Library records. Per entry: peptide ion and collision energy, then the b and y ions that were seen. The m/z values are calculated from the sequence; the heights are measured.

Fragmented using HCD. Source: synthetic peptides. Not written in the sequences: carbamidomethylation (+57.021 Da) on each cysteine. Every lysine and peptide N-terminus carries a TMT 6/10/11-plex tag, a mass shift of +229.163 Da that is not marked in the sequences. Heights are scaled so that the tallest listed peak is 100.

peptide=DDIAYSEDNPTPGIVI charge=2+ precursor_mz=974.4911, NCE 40
132.102|1 <y1>
231.170|9 <y2>
345.197|18 <b1>
460.224|91 <b2>
498.329|16 <y5>
573.308|54 <b3>
644.345|100 <b4>
807.409|57 <b5>
894.441|21 <b6>
1023.483|10 <b7>
1138.510|37 <b8>
1252.553|23 <b9>

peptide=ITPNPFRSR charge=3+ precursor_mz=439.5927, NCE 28
175.119|23 <y1>
209.630|2 <y3++>
262.151|12 <y2>
283.164|1 <y4++>
331.690|61 <y5++>
343.254|24 <b1>
388.712|1 <y6++>
418.252|6 <y3>
437.238|20 <y7++>
444.302|100 <b2>
487.762|26 <y8++>
528.314|11 <b7++>
565.320|4 <y4>
571.830|12 <b8++>
655.398|32 <b4>
662.373|11 <y5>
776.416|1 <y6>
873.469|2 <y7>

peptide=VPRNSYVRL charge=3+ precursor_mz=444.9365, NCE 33
132.102|18 <y1>
288.203|8 <y2>
291.700|40 <b3++>
329.239|100 <b1>
348.721|11 <b4++>
376.208|3 <y6++>
387.271|43 <y3>
392.237|25 <b5++>
473.769|48 <b6++>
502.785|19 <y8++>
523.303|39 <b7++>
550.335|27 <y4>
582.393|5 <b3>
637.367|35 <y5>
751.410|29 <y6>
946.531|3 <b6>

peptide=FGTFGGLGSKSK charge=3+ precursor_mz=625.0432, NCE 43
376.276|90 <y1>
377.239|97 <b1>
410.786|8 <y3++>
434.260|62 <b2>
454.302|21 <y4++>
463.308|100 <y2>
482.813|42 <y5++>
535.308|89 <b3>
539.355|17 <y6++>
567.866|26 <y7++>
596.377|54 <y8++>
669.911|34 <y9++>
682.376|31 <b4>
705.911|6 <b10++>
720.435|17 <y10++>
739.398|40 <b5>
748.945|48 <y11++>
796.419|63 <b6>
820.566|7 <y3>
907.598|11 <y4>
909.503|22 <b7>
964.619|34 <y5>
966.525|19 <b8>
1053.557|14 <b9>
1134.725|10 <y7>
1191.746|26 <y8>

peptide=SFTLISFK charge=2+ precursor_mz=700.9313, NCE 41
317.202|64 <b1>
376.276|55 <y1>
464.271|46 <b2>
523.344|38 <y2>
565.318|100 <b3>
610.376|80 <y3>
678.402|91 <b4>
723.460|34 <y4>
791.486|39 <b5>
836.544|16 <y5>
878.518|19 <b6>
937.592|12 <y6>
1025.587|2 <b7>
1084.660|6 <y7>

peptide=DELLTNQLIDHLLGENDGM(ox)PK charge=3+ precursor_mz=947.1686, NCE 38
345.197|15 <b1>
376.276|10 <y1>
473.328|100 <y2>
474.240|22 <b2>
587.324|35 <b3>
620.364|3 <y3>
677.385|17 <y4>
700.408|53 <b4>
761.409|49 <b11++>
792.412|3 <y5>
801.456|28 <b5>
817.951|21 <b12++>
874.493|10 <b13++>
903.004|4 <b14++>
906.455|4 <y6>
915.498|17 <b6>
967.525|4 <b15++>
1024.547|2 <b16++>
1035.498|3 <y7>
1043.557|31 <b7>
1082.060|2 <b17++>
1092.519|12 <y8>
1110.571|2 <b18++>
1156.641|19 <b8>
1205.603|8 <y9>
1269.725|10 <b9>
1318.687|3 <y10>
1384.752|25 <b10>